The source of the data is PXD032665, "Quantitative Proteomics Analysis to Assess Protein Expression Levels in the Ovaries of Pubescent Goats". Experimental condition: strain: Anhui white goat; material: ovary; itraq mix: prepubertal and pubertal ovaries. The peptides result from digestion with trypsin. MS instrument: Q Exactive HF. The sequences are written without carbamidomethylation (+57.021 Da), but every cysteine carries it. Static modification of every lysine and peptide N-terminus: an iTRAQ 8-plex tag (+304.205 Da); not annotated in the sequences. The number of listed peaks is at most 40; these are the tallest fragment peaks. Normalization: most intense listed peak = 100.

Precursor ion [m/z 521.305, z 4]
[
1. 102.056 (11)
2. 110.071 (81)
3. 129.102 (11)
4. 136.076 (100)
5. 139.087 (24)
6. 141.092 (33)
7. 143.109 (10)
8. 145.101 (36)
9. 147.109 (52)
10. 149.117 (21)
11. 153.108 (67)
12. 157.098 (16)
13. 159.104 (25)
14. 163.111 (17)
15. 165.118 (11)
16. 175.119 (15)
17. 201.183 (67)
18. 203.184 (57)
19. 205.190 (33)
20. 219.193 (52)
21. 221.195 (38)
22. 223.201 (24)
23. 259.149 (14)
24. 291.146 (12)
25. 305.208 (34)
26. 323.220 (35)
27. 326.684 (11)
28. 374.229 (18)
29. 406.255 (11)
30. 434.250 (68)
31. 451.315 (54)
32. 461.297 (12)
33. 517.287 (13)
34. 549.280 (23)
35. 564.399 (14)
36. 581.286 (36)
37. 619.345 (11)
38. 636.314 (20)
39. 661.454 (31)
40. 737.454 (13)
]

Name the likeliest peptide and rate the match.
EM[Oxidation]YSASKPLK
Est. probability: 99%

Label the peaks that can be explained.
102.056 is imm. E, 136.076 is imm. Y, 305.208 is whole tag, 406.255 is a1, 434.250 is b1, 451.315 is y1, 517.287 is b2-CH4SO, 564.399 is y2, 581.286 is b2, 661.454 is y3

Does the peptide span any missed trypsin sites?
Zero missed sites.

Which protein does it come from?
Adenosylhomocysteinase (A0A8C2R8B3), residues 98 to 107; the same sequence is also encoded elsewhere (other genes: 8).

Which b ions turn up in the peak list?
b1 and b2.

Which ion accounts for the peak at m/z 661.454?
m/z 661.454 corresponds to y3, i.e. the last 3 residues (PLK), charge 1+.